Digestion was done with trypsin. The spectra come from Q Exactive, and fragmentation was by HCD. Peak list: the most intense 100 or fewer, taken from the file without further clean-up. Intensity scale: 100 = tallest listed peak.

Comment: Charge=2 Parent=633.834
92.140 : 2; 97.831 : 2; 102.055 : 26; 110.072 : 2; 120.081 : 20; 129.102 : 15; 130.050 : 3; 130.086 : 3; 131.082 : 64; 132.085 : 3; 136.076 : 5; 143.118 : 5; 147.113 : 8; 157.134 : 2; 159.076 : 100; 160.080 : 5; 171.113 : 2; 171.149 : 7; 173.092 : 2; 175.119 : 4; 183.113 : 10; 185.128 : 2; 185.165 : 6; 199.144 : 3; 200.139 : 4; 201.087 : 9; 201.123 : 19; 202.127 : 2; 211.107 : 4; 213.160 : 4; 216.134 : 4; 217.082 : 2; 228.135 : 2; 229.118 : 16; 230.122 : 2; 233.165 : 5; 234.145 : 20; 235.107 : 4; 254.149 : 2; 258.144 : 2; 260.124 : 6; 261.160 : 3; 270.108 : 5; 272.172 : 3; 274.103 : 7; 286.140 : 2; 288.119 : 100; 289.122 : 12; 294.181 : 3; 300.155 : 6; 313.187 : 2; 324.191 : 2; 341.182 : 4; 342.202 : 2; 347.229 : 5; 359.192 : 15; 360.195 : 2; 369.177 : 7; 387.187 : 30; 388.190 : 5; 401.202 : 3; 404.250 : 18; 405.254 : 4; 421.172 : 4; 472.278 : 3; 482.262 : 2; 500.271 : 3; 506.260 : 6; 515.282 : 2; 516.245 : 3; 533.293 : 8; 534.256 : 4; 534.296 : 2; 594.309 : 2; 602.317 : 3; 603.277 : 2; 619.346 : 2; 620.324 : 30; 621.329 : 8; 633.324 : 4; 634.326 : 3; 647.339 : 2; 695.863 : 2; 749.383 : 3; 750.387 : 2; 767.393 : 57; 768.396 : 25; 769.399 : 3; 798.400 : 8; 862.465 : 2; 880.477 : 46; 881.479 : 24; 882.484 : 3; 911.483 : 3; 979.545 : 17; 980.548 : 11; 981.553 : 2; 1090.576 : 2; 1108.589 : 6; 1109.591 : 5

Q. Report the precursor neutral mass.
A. 1265.653 Da, the result of (m/z minus 1.00728) times 2.

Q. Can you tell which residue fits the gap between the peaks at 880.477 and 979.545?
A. They sit 99.068 apart, and that matches valine (V) (residue mass 99.068).

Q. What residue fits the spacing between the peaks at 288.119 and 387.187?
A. Peak-to-peak difference 99.068; matches valine (V), residue mass 99.068.

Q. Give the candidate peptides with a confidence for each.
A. {"SAEVIFSEGLSK": 0.99}

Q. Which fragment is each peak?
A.
147.11  y1
234.15  y2
347.23  y3
404.25  y4
533.29  y5
620.32  y6
767.39  y7
880.48  y8
979.55  y9
1108.59  y10
159.08  b2
288.12  b3
387.19  b4
500.27  b5
647.34  b6
129.10  y1-18
130.09  y1-17
216.13  y2-18
515.28  y5-18
602.32  y6-18
749.38  y7-18
862.47  y8-18
1090.58  y10-18
270.11  b3-18
369.18  b4-18
482.26  b5-18
131.08  a2
260.12  a3
359.19  a4
472.28  a5
619.35  a6
143.12  GL-28 internal
171.11  GL internal
173.09  AE-28 internal
183.11  LS-18 internal
185.17  VI-28 internal
201.09  AE internal
201.12  LS internal
211.11  EV-18 internal
213.16  VI internal
217.08  SE internal
229.12  EV internal
233.17  IF-28 internal
235.11  FS internal
258.14  GLS internal
261.16  IF internal
274.10  SEG internal
300.16  AEV internal
324.19  EVI-18 internal
342.20  EVI internal
421.17  FSEG internal
102.06  imm. E
120.08  imm. F
132.09  a2 isotope
160.08  b2 isotope
202.13  LS internal isotope
230.12  EV internal isotope
289.12  b3 isotope
360.20  a4 isotope
388.19  b4 isotope
405.25  y4 isotope
534.30  y5 isotope
621.33  y6 isotope
750.39  y7-18 isotope
768.40  y7 isotope
769.40  y7 2nd isotope
881.48  y8 isotope
882.48  y8 2nd isotope
980.55  y9 isotope
981.55  y9 2nd isotope
1109.59  y10 isotope

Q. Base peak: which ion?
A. Identity of m/z 288.119: b3 - the first 3 residues (SAE), charge 1+.